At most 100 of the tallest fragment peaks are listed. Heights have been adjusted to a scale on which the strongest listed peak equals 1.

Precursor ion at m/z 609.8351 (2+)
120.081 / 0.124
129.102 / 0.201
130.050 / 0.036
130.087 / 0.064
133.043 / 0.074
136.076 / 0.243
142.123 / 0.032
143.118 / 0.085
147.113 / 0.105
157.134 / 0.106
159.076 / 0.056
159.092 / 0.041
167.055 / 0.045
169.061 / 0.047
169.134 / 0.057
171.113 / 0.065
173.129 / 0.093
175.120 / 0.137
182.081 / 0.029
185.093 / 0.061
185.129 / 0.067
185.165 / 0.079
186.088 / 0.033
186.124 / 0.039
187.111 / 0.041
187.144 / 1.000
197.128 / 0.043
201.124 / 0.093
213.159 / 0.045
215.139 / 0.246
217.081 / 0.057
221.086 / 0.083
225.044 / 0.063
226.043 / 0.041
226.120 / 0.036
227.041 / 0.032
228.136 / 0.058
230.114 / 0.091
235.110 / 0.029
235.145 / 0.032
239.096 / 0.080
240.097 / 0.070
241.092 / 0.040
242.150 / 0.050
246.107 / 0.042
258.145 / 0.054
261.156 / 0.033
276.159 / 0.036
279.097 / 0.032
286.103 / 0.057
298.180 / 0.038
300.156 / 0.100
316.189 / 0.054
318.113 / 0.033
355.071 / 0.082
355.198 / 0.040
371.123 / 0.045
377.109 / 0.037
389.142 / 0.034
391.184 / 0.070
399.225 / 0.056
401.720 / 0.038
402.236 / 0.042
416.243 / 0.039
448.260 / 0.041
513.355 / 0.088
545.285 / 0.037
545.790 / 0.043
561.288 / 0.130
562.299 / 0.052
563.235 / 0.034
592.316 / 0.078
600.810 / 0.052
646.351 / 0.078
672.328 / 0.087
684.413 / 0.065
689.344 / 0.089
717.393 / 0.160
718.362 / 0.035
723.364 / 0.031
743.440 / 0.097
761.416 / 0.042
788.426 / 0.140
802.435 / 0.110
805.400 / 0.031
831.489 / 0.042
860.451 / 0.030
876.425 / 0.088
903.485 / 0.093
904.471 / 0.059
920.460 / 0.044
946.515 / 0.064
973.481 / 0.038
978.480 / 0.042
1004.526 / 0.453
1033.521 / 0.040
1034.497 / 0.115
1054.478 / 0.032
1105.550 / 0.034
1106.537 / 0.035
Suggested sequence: TITTLQGIDEK, 99%
Modifications: none; Chemical formula: C52H91N13O20; Precursor error: +4.4 ppm; Explained intensity: 38%; Bonds covered: 8 of 10; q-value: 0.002; Neutral mass: 1217.656 Da; Residues the ladder does not order: T1-I2, G7-I8
Marked peaks: 147.11 y1; 276.16 y2; 391.18 y3; 561.29 y5; 689.34 y6; 802.44 y7; 401.72 y7^2+; 903.49 y8; 1004.53 y9; 215.14 b2; 316.19 b3; 129.10 y1-H2O; 130.09 y1-NH3; 258.15 y2-H2O; 672.33 y6-NH3; 197.13 b2-H2O; 298.18 b3-H2O; 399.23 b4-H2O; 187.14 a2

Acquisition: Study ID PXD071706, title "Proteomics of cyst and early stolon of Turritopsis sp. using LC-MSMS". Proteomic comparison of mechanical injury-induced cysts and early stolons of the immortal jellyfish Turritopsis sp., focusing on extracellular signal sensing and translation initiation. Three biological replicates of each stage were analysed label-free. Sample conditions: organism: Turritopsis sp; material: cyst; treatment: mechanical injury. Protein cleavage by trypsin. Precursors were fragmented using HCD; instrument: LTQ Orbitrap.